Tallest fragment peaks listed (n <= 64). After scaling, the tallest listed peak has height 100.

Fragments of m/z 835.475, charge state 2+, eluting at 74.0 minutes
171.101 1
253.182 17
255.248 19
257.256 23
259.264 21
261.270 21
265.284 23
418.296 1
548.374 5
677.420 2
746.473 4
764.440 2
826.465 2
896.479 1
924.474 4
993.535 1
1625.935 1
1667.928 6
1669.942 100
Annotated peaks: b(1) at 418.296 | y(2) at 548.374 | b(4) at 677.420 | y(4) at 746.473 | b(5) at 764.440 | precursor-H2O++ at 826.465 | a(6) at 896.479 | b(6) at 924.474 | y(6) at 993.535 | precursor at 1669.942
Assignment: [TMTpro]-LSTASC[Carbamidomethyl]PTPK[TMTpro], probability 90%
Calculated mass: 1668.9366 Da; Share of listed intensity explained: 48%; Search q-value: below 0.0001; Protein's organism: Cricetulus griseus; Measured neutral mass: 1668.935 Da; Order not shown by the fragments: S2-A4, P7-T8, P9-K10

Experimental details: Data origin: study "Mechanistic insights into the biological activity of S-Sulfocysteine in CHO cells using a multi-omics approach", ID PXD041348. Source organism: Cricetulus griseus. Recorded for this sample: run type: fraction series; strain: CHO-K1 GS; material: cells; extract: tryptic peptides, high pH reversed-phase fraction; fraction: fraction 3. Proteins were proteolysed with trypsin. Note that the instrument was timsTOF Pro.